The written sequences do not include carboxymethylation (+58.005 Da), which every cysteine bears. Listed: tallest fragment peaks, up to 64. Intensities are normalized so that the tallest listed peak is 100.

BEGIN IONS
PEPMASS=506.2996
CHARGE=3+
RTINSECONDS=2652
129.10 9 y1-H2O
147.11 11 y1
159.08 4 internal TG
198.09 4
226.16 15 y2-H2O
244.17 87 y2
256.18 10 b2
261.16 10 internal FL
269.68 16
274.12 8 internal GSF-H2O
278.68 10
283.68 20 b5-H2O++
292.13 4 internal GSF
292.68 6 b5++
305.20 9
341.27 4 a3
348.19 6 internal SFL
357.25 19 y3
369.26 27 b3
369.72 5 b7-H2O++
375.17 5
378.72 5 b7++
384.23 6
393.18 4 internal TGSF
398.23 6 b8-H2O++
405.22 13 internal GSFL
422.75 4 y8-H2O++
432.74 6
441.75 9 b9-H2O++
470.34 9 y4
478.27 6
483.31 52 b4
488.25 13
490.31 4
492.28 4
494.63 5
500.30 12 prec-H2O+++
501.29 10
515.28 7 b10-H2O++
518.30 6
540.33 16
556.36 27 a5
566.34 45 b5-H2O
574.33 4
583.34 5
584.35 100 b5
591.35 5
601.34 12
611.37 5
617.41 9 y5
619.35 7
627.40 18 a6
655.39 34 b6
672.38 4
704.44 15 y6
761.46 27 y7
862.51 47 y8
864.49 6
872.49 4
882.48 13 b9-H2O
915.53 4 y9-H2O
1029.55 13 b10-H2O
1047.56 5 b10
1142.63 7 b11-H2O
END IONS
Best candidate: RVINTATGSFLLPK
Probability: 99%
PTMs: none
Molecular formula: C69H117N19O19
Theoretical neutral mass: 1515.8773 Da
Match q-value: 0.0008
Protein's organism: Mytilus edulis
Order not shown by the fragments: R1-V2

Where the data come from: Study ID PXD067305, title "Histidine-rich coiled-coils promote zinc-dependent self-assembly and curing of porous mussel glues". The biological source of the sample is Mytilus edulis. Enzymatic digestion was performed using trypsin. What were the spectra measured on? Orbitrap Fusion.